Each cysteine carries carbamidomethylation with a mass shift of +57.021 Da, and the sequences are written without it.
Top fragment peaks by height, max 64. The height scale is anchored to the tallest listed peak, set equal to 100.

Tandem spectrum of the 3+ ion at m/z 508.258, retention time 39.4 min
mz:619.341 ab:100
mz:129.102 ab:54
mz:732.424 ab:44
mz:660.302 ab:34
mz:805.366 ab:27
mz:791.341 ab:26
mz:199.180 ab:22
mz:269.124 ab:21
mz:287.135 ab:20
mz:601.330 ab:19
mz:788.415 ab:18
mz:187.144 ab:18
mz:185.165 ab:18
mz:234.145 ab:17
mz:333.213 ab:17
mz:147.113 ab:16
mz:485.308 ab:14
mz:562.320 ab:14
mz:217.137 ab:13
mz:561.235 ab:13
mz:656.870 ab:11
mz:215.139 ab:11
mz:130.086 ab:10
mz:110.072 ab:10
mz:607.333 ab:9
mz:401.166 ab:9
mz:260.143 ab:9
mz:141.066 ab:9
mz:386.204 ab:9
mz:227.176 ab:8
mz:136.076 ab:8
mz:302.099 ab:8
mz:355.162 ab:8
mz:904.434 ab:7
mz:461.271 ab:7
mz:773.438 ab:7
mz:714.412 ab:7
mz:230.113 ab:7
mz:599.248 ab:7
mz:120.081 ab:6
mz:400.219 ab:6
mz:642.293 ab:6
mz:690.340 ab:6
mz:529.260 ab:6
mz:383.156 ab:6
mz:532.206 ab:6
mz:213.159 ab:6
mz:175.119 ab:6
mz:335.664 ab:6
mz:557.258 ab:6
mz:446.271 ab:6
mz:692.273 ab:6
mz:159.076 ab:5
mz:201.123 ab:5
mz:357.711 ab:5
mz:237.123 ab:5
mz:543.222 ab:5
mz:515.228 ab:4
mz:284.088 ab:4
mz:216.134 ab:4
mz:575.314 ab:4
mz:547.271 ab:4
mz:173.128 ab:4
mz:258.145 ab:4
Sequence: MKEGDVMIGTQVSK
Match confidence: firm
Competing matches: none found
Formula: C63H111N17O22S2
Theoretical neutral mass: 1521.7531 Da
Protein match: Prostaglandin reductase 1 (LOC127379317, A0A8C4EBN5)
Position in protein: 58-71
Organism: Dicentrarchus labrax
Precursor neutral mass: 1521.752 Da
Fragment matches: 129.102: y1-H2O | 130.086: y1-NH3 | 141.066: int GT-H2O | 147.113: y1 | 159.076: int GT | 216.134: y2-H2O | 230.113: int TQ | 234.145: y2 | 258.145: int KE | 260.143: b2 | 269.124: int GTQ-H2O | 284.088: int EGD-H2O | 287.135: int GTQ | 302.099: int EGD | 333.213: y3 | 357.711: y7-H2O^2 | 386.204: int GTQV | 400.219: int IGTQ | 401.166: int EGDV | 461.271: y4 | 543.222: b5-H2O | 561.235: b5 | 562.320: y5 | 601.330: y6-H2O | 619.341: y6 | 642.293: b6-H2O | 660.302: b6 | 714.412: y7-H2O | 732.424: y7 | 791.341: b7 | 904.434: b8

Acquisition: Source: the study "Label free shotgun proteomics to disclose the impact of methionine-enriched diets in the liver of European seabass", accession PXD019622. The biological source of the sample is Dicentrarchus labrax. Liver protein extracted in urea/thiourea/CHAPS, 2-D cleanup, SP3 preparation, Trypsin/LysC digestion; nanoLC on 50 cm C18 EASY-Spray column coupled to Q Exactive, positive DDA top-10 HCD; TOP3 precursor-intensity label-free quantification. Sample conditions: material: liver; time: 85 days of feeding. Enzyme: trypsin. Which instrument? Q Exactive.